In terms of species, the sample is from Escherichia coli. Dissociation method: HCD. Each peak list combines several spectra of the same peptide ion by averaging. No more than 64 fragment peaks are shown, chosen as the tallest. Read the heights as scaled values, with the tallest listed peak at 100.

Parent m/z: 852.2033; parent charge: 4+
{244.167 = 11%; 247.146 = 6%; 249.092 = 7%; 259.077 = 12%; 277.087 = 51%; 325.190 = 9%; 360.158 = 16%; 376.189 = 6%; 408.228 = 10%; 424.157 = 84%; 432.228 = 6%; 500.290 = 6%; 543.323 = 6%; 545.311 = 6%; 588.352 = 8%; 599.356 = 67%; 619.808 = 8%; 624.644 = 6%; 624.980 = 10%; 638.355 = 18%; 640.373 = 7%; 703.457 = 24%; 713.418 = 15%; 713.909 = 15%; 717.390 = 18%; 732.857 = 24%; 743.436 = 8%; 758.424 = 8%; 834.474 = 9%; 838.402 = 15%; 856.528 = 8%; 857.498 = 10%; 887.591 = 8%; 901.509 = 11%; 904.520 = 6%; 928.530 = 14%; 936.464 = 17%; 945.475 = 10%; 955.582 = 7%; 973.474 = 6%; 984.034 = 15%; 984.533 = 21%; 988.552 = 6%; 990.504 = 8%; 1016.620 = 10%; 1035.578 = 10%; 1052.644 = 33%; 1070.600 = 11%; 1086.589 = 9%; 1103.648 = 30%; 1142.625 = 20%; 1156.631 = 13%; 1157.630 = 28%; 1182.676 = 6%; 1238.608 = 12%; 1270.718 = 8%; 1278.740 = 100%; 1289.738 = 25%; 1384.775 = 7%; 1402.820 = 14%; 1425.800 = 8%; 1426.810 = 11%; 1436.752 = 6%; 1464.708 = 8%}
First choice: YLHTLHTM(ox)GPAPEPN(deam)LTILWSEALPIAFKK - fairly high
Elemental formula: C160H245N37O43S
Ions assigned: 1103.648 = y10, 1289.738 = y11, 703.457 = y6, 732.857 = b13(2+), 1402.820 = y12, 1238.608 = b11, 1016.620 = y9, 1464.708 = b13, 856.528 = y15-H2O(2+), 619.808 = b11(2+), 500.290 = int. ILWS, 543.323 = y10-H2O(2+)